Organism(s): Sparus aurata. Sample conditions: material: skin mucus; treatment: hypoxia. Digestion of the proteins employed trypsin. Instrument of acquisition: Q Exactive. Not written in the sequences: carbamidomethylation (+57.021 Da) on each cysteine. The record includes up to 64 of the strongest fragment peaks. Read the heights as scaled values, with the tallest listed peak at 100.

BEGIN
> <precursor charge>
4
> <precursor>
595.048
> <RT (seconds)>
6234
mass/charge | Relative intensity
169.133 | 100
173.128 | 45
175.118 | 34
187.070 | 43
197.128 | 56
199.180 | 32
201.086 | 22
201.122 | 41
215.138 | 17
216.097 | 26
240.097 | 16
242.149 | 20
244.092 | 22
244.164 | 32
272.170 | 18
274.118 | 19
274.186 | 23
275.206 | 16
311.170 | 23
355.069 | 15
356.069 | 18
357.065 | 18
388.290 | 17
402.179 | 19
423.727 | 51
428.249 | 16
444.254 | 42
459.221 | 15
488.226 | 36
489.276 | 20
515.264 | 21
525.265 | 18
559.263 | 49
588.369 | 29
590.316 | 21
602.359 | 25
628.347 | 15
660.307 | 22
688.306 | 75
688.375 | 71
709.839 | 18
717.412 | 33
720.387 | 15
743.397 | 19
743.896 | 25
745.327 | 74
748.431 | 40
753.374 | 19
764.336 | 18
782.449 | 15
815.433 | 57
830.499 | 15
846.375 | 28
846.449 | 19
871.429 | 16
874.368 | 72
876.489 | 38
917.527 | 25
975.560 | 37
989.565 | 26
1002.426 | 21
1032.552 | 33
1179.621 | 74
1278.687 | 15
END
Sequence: MRAEAEGEQPVFDSLEAELKK - very strong, 99%
Molecular formula: C102H165N27O36S
Theoretical neutral mass: 2376.1631 Da
Explained intensity: 40%
Bond coverage: 15 of 20
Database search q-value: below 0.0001
Species: Sparus aurata
Residues whose order the peaks leave open: M1-E4, A17-E18
Fragment assignments:
275.206 → y2
388.290 → y3
459.221 → int PVFD
488.226 → b4
559.263 → b5
588.369 → y5
590.316 → y10++
660.307 → a6
688.306 → b6
688.375 → y12++
717.412 → y6
743.397 → y13-H2O++
743.896 → y13-NH3++
745.327 → b7
830.499 → y7
846.375 → a8
874.368 → b8
917.527 → y8
1002.426 → b9
1032.552 → y9
1179.621 → y10
1278.687 → y11